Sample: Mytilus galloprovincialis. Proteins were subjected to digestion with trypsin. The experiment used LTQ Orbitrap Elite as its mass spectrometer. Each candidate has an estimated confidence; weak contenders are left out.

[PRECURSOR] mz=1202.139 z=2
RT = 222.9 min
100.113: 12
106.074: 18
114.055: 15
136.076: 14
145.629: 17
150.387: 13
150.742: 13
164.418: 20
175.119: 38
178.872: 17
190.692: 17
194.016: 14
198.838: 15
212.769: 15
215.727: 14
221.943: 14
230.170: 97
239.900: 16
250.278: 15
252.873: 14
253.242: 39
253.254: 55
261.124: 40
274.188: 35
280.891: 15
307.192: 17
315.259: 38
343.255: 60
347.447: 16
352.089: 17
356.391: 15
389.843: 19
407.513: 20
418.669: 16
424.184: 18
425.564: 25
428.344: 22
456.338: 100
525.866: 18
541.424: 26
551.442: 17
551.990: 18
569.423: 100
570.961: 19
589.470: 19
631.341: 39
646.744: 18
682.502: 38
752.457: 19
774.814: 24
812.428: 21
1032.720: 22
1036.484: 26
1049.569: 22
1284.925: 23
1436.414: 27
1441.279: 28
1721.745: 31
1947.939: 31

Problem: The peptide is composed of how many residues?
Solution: Peptide length = 17 residues.

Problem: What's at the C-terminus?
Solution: Arginine (R).

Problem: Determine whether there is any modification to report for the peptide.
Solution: Yes. Reportable: a TMT 6/10/11-plex tag on the N-terminus.

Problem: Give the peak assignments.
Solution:
  175.119 y_1 +R
  274.188 y_2 +V
  631.341 y_5 +VEE
  1036.484 y_8 +FEE
  1947.939 y_15
  343.255 b_1 +[TMT6plex]-I
  456.338 b_2 +L
  569.423 b_3 +L
  682.502 b_4 +L
  315.259 a_1
  428.344 a_2
  541.424 a_3
  424.184 int PYY
  136.076 imm. Y
  230.170 intact tag

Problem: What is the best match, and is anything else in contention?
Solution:
* [TMT6plex]-ILLLPYYFDFEEVEEVR: probable, 90%

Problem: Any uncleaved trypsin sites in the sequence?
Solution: None.